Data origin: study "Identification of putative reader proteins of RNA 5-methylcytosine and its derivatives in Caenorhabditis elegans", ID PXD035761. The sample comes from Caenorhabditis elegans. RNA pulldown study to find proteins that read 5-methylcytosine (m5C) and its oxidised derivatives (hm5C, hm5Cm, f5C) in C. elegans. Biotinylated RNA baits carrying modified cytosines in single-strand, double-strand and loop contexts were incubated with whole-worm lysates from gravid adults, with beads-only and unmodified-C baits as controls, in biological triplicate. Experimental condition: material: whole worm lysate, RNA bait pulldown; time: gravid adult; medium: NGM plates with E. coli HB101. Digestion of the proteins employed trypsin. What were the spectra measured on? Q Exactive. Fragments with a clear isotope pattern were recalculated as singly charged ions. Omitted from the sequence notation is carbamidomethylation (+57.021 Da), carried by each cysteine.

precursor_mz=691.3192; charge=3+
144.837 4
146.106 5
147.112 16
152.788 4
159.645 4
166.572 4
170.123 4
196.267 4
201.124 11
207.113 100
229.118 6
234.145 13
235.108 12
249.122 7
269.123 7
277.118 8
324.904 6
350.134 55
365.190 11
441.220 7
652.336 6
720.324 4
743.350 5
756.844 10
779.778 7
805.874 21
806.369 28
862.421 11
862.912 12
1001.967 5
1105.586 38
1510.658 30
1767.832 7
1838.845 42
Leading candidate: SFDLVAVNDRVESCDMSK (probable)
Chemical formula: C85H138N24O32S2
Intensity explained: 50%
Bond coverage: 7 of 17
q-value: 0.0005
From protein: Ribosomal RNA-processing protein 8 (rrp-8, O44410)
Residues: 222-239
Order not shown by the fragments: S1-F2, L4-V5, V7-D15
Interpreted peaks:
ion	m/z
y1	147.112
internal DL-CO	201.124
a2	207.113
internal DL	229.118
y2	234.145
b2	235.108
b3	350.134
y3	365.190
y12 2+	720.324
y13	1510.658